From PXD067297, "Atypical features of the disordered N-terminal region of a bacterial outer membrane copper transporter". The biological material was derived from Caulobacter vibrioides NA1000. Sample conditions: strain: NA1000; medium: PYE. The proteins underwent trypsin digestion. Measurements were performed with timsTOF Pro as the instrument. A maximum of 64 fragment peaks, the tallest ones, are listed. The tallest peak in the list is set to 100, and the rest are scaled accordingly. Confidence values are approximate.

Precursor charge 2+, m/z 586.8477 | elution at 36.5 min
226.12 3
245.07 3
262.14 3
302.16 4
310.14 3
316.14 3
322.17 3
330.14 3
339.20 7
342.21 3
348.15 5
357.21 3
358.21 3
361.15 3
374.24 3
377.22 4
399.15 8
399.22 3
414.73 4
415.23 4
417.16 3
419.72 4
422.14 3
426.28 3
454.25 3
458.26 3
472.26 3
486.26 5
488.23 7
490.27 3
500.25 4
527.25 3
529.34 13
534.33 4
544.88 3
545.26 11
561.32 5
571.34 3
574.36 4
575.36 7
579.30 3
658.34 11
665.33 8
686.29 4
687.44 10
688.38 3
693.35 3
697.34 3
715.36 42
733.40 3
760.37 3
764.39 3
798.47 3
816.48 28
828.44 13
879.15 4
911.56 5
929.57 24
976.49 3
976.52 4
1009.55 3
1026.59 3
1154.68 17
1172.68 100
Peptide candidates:
#1 DKLELSLGGIK: 99%
Chemical formula: C52H93N13O17 | Calculated mass: 1171.6812 Da | Precursor error: -0.3 ppm
Ion assignments: y4 = 374.24; y6 = 574.36; y7 = 687.44; y8 = 816.48; y9 = 929.57; y10++ = 529.34; b3 = 357.21; b4 = 486.26; b10 = 1026.59; y8-H2O = 798.47; y9-H2O = 911.56; b2-H2O = 226.12; b3-H2O = 339.20; b10-NH3 = 1009.55; a4 = 458.26; precursor = 1172.68